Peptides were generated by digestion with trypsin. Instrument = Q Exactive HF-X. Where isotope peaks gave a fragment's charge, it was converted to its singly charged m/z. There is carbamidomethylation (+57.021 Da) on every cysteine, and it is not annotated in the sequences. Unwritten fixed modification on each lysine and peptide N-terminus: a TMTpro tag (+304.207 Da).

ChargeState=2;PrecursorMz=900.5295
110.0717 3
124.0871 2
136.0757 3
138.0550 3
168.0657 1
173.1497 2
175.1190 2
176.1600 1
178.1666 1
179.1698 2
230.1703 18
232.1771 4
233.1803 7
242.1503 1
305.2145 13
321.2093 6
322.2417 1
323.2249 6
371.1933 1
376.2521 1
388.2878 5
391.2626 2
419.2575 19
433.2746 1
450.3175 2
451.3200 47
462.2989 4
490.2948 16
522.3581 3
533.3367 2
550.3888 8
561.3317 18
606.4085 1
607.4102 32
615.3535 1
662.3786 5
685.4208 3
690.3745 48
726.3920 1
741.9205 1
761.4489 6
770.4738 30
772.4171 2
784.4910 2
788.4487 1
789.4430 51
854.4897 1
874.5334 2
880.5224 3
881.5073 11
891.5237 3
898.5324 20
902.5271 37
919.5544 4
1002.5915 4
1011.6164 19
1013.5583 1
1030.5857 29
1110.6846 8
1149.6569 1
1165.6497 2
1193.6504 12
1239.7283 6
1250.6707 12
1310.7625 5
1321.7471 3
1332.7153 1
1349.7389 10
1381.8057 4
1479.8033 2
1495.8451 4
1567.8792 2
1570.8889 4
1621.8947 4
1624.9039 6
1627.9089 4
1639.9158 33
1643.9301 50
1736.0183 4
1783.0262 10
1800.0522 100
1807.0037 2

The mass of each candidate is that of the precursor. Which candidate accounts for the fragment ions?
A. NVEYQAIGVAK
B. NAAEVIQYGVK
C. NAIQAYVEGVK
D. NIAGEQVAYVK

B

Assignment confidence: secure, 99%
Marked peaks: 136.0757: imm(Y), 242.1503: IQ internal, 305.2145: intact tag, 371.1933: AAEV internal, 391.2626: a1, 419.2575: b1, 451.3200: y1, 462.2989: a2, 490.2948: b2, 533.3367: a3, 550.3888: y2, 561.3317: b3, 607.4102: y3, 662.3786: a4, 690.3745: b4, 761.4489: a5, 770.4738: y4, 772.4171: b5-NH3, 789.4430: b5, 874.5334: a6, 881.5073: y5-NH3, 891.5237: precursor-H2O++, 898.5324: y5, 902.5271: b6, 1002.5915: a7, 1011.6164: y6, 1013.5583: b7-NH3, 1030.5857: b7, 1110.6846: y7, 1165.6497: a8, 1193.6504: b8, 1239.7283: y8, 1250.6707: b9, 1310.7625: y9, 1321.7471: a10, 1332.7153: b10-NH3, 1349.7389: b10, 1381.8057: y10, 1800.0522: precursor